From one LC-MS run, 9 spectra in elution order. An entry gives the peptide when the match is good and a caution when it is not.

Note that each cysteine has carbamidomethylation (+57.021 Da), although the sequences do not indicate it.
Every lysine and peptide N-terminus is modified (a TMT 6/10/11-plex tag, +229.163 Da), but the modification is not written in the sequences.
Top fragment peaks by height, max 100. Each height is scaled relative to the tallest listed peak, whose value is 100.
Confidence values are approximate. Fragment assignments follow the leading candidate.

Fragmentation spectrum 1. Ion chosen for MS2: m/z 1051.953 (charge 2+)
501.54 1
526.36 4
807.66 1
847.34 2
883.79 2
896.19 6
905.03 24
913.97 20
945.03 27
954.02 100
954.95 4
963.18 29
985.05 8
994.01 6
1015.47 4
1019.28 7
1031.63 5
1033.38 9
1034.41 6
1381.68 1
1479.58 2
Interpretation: not identified

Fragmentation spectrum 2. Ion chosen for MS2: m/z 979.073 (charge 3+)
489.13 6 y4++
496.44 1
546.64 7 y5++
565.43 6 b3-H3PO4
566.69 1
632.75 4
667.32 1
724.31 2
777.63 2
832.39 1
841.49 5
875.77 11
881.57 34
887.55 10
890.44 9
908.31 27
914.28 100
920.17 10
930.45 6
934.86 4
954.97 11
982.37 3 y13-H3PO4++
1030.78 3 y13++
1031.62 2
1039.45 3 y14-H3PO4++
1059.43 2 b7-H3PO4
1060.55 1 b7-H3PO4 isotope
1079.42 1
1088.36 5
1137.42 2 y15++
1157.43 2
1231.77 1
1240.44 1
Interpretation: EHS(+79.97)PDS(+79.97)DAYNS(+79.97)GDDKNEK
Confidence in the match: 0.75
Competing matches: EHS(+79.97)PDS(+79.97)DAY(+79.97)NSGDDKNEK [0.15]; EHS(+79.97)PDSDAY(+79.97)NS(+79.97)GDDKNEK [0.05]
Species: Homo sapiens

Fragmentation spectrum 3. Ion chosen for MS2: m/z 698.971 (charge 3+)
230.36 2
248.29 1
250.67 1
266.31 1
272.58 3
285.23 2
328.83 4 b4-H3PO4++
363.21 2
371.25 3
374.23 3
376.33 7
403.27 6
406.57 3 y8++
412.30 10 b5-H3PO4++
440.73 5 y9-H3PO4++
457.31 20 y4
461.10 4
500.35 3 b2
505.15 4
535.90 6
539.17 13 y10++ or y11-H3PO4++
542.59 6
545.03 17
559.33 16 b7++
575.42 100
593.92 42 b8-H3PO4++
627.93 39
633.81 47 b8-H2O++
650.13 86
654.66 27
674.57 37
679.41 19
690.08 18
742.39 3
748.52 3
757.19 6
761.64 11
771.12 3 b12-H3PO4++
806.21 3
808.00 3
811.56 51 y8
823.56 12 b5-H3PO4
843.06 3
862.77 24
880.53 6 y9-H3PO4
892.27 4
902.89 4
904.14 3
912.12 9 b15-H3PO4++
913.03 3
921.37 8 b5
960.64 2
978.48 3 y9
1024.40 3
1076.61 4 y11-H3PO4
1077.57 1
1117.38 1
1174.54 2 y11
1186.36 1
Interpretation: RNS(+79.97)SS(+79.97)PVS(+79.97)PASVPGQR
Confidence in the match: 0.70
Competing matches: RNSS(+79.97)S(+79.97)PVS(+79.97)PASVPGQR [0.20]; RNS(+79.97)S(+79.97)SPVS(+79.97)PASVPGQR [0.10]
Species: Homo sapiens

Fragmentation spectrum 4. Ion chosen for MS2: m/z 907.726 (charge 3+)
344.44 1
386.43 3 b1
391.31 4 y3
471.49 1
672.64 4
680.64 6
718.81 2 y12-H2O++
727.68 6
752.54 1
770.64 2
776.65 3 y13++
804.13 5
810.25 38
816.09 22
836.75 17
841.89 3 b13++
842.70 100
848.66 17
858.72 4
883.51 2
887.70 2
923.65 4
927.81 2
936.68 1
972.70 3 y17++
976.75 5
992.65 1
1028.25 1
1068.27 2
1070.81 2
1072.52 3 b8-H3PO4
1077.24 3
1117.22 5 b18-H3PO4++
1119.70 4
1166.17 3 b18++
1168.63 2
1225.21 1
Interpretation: RPQS(+79.97)PGAS(+79.97)PSQAERLPS(+79.97)DSER
Confidence in the match: 0.35
Competing matches: RPQS(+79.97)PGASPS(+79.97)QAERLPS(+79.97)DSER [0.20]; RPQSPGAS(+79.97)PS(+79.97)QAERLPS(+79.97)DSER [0.15]; RPQS(+79.97)PGAS(+79.97)PSQAERLPSDS(+79.97)ER [0.10]
Species: Homo sapiens

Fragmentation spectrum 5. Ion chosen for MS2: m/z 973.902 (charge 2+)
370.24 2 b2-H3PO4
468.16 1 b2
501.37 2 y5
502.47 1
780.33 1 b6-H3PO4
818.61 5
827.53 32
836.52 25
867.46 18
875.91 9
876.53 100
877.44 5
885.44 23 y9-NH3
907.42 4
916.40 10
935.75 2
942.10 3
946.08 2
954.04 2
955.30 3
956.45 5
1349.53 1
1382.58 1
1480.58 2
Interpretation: GT(+79.97)GGS(+79.97)ES(+79.97)SRASGLVGR
Confidence in the match: 0.10
Competing matches: GT(+79.97)GGS(+79.97)ESS(+79.97)RASGLVGR [0.10]; GTGGS(+79.97)ESS(+79.97)RAS(+79.97)GLVGR [0.05]; GTGGS(+79.97)ES(+79.97)S(+79.97)RASGLVGR [0.05]

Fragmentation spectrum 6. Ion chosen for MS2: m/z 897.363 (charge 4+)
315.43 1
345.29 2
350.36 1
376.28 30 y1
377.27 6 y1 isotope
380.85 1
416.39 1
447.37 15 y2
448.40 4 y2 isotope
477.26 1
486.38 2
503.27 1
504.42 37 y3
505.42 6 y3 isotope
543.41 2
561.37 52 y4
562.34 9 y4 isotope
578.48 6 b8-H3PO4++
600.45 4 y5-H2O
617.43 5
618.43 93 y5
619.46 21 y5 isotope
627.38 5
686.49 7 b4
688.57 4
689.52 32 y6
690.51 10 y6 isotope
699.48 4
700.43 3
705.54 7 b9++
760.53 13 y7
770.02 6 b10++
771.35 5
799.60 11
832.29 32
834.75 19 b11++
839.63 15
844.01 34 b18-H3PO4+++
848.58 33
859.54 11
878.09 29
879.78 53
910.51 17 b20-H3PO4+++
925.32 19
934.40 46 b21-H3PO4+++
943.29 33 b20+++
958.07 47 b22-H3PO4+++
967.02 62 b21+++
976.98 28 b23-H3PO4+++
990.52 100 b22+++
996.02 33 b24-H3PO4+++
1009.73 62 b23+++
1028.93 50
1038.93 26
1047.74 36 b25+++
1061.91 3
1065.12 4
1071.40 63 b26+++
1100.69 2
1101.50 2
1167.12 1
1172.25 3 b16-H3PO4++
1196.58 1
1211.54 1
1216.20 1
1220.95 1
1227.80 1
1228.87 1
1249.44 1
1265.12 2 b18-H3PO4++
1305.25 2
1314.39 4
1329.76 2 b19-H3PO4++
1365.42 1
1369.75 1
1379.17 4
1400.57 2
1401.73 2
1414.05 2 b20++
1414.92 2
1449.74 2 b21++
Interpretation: LVEDERS(+79.97)DREET(+79.97)ES(+79.97)S(+79.97)EGEEAAAGGGAK
Confidence in the match: 0.80

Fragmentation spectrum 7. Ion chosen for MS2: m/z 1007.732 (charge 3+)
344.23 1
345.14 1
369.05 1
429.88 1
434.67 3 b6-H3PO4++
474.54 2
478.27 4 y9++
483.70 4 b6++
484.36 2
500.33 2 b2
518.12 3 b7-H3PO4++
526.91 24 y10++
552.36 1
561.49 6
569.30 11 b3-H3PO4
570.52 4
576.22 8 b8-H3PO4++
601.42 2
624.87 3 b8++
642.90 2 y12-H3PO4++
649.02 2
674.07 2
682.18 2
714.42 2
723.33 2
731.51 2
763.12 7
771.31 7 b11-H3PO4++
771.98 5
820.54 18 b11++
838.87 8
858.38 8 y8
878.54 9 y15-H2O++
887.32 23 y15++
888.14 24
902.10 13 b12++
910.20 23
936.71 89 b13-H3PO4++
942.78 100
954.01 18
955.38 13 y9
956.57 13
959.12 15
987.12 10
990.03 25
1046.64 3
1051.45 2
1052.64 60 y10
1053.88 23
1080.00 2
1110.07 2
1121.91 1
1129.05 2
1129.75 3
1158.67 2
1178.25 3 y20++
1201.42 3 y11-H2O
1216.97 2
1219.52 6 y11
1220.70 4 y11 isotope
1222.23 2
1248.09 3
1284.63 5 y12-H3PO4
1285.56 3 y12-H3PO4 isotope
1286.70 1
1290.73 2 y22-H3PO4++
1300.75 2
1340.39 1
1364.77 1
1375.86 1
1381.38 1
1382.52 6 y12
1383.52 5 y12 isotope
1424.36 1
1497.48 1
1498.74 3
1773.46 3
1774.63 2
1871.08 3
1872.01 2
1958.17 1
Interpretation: NRS(+79.97)PSDS(+79.97)DM(+15.99)EDYS(+79.97)PPPSLSEVAR
Confidence in the match: 0.70
Competing matches: NRS(+79.97)PS(+79.97)DSDM(+15.99)EDYS(+79.97)PPPSLSEVAR [0.20]; NRSPS(+79.97)DS(+79.97)DM(+15.99)EDYS(+79.97)PPPSLSEVAR [0.05]
Species: Homo sapiens

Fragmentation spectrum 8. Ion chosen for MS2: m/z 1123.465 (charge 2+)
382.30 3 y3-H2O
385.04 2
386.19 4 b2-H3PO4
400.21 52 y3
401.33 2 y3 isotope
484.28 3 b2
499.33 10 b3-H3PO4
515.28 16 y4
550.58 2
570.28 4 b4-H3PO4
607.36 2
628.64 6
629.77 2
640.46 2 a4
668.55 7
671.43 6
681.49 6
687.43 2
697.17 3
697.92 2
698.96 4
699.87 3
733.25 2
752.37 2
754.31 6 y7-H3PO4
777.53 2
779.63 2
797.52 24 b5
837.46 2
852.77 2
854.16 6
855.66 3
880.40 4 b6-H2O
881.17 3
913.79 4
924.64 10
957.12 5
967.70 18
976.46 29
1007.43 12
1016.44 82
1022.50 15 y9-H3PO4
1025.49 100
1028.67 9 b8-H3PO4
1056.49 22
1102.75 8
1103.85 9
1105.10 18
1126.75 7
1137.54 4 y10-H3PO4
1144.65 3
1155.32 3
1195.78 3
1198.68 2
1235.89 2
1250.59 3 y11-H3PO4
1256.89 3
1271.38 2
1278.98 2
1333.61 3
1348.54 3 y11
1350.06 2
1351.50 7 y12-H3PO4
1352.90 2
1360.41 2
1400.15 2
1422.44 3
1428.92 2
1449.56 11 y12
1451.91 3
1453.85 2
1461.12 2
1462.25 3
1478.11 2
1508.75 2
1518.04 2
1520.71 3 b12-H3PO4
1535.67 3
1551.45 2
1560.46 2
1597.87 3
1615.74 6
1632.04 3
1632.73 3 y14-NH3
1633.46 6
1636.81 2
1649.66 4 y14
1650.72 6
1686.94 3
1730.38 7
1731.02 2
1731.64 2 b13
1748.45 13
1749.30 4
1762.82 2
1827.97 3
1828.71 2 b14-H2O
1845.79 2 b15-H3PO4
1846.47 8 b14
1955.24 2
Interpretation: SS(+79.97)LAETLDS(+79.97)TGS(+79.97)LDPQR
Confidence in the match: 0.45
Competing matches: S(+79.97)SLAETLDS(+79.97)TGS(+79.97)LDPQR [0.35]; SS(+79.97)LAETLDST(+79.97)GS(+79.97)LDPQR [0.10]; S(+79.97)SLAETLDST(+79.97)GS(+79.97)LDPQR [0.05]
Species: Homo sapiens

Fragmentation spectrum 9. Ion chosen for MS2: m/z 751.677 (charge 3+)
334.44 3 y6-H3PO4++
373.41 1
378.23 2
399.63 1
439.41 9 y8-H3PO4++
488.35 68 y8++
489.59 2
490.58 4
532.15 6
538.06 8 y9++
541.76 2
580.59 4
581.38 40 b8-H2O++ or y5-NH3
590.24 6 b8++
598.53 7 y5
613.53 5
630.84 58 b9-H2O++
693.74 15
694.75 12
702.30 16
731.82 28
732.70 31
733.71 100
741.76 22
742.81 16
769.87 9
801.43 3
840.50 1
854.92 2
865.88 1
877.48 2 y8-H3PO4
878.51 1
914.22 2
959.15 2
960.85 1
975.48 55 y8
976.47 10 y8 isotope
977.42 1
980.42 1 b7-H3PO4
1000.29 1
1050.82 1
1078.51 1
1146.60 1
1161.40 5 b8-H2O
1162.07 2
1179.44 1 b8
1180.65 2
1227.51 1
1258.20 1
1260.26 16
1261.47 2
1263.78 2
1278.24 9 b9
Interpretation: S(+79.97)DSQAS(+79.97)LTVPLS(+79.97)PQVVR
Confidence in the match: 0.35
Competing matches: SDS(+79.97)QAS(+79.97)LTVPLS(+79.97)PQVVR [0.35]; S(+79.97)DS(+79.97)QASLTVPLS(+79.97)PQVVR [0.20]
Species: Homo sapiens

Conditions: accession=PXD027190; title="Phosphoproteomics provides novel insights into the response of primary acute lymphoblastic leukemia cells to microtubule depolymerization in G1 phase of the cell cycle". Origin (species): Homo sapiens. Sample details: strain: ALL-5 primary acute lymphoblastic leukemia cells; material: cells (G1 phase, elutriated); health: acute lymphoblastic leukemia; medium: Iscove's Modified Dulbecco's Medium with supplements; extract: phosphopeptide enriched (TiO2 and Fe-NTA). enzyme=trypsin. Instrument used: Orbitrap Fusion Lumos. Fragments were measured at unit resolution, so match them within 0.5 m/z.